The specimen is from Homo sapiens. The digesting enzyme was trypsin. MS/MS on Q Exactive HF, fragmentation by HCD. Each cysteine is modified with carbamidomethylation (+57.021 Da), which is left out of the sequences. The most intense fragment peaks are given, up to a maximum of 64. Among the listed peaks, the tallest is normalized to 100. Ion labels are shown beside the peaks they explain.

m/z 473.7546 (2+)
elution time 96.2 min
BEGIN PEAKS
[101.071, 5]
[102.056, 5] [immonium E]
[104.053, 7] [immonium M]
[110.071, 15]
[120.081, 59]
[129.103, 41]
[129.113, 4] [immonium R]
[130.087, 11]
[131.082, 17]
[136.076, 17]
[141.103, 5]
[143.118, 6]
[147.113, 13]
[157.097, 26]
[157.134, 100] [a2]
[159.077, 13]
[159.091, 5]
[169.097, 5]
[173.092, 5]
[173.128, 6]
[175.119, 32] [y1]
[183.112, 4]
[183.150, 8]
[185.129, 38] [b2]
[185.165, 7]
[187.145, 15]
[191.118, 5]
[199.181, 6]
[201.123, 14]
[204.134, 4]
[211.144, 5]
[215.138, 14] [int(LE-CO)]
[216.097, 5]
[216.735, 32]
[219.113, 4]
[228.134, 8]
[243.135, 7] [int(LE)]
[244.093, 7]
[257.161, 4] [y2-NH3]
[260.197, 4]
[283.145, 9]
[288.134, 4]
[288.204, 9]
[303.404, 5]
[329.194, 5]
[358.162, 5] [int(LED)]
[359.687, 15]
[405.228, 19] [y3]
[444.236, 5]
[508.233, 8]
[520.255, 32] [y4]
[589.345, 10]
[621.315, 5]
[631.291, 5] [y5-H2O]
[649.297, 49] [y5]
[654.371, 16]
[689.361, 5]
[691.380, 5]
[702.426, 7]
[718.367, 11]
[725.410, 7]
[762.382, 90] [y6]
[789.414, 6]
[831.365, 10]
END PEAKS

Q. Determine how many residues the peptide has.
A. It contains 8 residues.

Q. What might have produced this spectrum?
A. AILEDMVR
Estimated probability: 0.99

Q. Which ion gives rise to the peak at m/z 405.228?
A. The annotation at m/z 405.228 is y3, which stands for the last 3 residues (MVR), charge 1+.

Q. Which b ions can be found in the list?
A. b2.